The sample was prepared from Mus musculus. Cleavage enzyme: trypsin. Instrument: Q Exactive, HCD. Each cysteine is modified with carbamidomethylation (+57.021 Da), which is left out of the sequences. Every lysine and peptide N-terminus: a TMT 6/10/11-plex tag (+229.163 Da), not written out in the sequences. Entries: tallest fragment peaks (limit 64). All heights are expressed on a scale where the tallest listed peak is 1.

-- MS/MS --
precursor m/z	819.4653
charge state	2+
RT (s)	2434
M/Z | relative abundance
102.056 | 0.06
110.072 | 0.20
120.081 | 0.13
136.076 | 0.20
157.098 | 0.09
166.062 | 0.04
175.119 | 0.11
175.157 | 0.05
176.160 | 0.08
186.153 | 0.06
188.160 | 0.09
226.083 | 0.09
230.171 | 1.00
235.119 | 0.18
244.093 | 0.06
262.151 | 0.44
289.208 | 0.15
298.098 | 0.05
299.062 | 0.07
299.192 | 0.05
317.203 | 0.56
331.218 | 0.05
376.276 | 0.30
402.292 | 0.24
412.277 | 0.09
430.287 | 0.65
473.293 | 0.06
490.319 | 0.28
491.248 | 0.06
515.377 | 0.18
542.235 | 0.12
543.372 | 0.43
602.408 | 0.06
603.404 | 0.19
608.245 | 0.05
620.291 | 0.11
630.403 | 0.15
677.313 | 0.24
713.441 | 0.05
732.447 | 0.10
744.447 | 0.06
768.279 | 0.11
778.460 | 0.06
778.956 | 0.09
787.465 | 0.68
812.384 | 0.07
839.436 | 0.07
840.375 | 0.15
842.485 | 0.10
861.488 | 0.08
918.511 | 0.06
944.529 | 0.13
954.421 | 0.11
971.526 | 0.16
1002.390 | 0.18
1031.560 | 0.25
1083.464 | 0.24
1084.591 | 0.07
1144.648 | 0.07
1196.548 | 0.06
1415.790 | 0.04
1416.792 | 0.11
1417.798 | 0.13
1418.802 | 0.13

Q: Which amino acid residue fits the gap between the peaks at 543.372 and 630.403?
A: With a residue mass of 87.032, serine (S) matches the gap of 87.031.

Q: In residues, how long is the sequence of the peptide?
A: 10 amino acid residues.

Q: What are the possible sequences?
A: SLISM(ox)EEINK, almost certain, 99%

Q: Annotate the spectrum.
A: 230.171: tag ion, 787.465: prec-CH4SO++, 430.287: b2, 317.203: b1, 543.372: b3, 376.276: y1, 490.319: y2, 1031.560: y7-CH4SO, 402.292: a2, 603.404: y3, 515.377: a3, 971.526: b7-CH4SO, 289.208: a1, 630.403: b4, 944.529: y6-CH4SO, 732.447: y4, 842.485: b6-CH4SO, 412.277: b2-H2O, 861.488: y5, 1144.648: y8-CH4SO, 602.408: a4, 473.293: y2-NH3, 102.056: immonium E, 713.441: b5-CH4SO
Another precursor seems to contribute: TCEGYNEIIFPHCACDSR (3+), giving 175.119: y1, 262.151: y2, 491.248: b2, 608.245: y5, 620.291: b3, 677.313: b4, 768.279: y6, 840.375: b5, 954.421: b6, 1002.390: y8, 1083.464: b7, 1196.548: b8